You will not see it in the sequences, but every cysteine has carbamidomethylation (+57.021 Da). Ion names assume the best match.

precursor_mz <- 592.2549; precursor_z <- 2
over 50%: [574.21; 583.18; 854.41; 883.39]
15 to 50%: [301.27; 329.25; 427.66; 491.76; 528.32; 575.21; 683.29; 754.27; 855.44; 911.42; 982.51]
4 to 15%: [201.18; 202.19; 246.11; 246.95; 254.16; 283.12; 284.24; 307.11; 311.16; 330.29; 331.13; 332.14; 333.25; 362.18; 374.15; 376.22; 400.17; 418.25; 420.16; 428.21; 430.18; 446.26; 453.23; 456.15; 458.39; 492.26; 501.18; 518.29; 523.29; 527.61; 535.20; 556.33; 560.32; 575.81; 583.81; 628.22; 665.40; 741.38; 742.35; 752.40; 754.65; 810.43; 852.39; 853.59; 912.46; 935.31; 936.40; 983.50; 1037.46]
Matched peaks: y3 (376.22), y4 (523.29), y5 (683.29), y6 (754.27), y7 (883.39), y8 (982.51), y8 2+ (491.76), b2 (202.19), b3 (301.27), b4 (430.18), b5 (501.18), b8 (936.40), b9 (1037.46), y5-H2O (665.40), b3-H2O (283.12), b3-NH3 (284.24), precursor-H2O 2+ (583.18), y8 isotope (983.50)
Leading candidate: NSVEACM(ox)QTK, high, 99%
Molecular formula: C45H78N14O19S2 | Theoretical neutral mass: 1182.5009 Da | Precursor mass error: -4.8 ppm | Explained intensity: 40%

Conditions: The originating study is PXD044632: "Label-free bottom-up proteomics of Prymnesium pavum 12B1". In terms of species, the sample is from Prymnesium parvum. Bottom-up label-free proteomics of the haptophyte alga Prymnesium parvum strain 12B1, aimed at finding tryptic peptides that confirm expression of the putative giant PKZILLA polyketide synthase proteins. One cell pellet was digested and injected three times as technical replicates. Sample details: strain: 12B1; material: lyophilized cell pellet; extract: tryptic peptides (urea/SDS lysate). Digested with trypsin. Acquired on Orbitrap Fusion with CID. Low-resolution MS/MS; allow 0.5 m/z on fragment masses.